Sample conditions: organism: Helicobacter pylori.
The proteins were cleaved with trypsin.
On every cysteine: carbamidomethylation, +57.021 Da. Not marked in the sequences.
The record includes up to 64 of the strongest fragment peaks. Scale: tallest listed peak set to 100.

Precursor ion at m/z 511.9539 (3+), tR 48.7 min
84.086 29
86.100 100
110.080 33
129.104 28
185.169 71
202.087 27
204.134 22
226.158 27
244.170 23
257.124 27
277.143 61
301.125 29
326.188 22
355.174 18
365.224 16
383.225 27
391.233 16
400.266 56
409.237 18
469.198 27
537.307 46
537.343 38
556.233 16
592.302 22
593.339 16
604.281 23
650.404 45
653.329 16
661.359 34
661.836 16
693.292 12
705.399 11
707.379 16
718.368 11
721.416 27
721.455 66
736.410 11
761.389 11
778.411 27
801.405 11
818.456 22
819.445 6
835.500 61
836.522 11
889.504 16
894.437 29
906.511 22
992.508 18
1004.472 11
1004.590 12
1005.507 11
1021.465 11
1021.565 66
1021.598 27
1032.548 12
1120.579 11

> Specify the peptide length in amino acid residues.
The peptide has 15 residues.

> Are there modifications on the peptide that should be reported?
None.

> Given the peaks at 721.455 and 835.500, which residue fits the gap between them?
The distance between the peaks is 114.045, which fits the residue mass of asparagine (N), 114.043.

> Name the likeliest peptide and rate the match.
VLSGGVDANALHRPK - 0.99

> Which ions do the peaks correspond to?
86.100	imm L/I
129.104	y_1-H2O
185.169	a_2
226.158	y_2-H2O
244.170	y_2
400.266	y_3
650.404	y_5
661.359	y_13++
721.455	y_6
818.456	y_7-NH3
835.500	y_7
889.504	y_8-NH3
906.511	y_8
1021.565	y_9

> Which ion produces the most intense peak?
m/z 86.100 is imm L/I: the immonium ion of leucine or isoleucine.

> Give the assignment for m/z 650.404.
That's y_5 at m/z 650.404, in other words the last 5 residues (LHRPK), charge 1+.

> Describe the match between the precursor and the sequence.
Expected m/z 511.9547; deviation -1.6 ppm.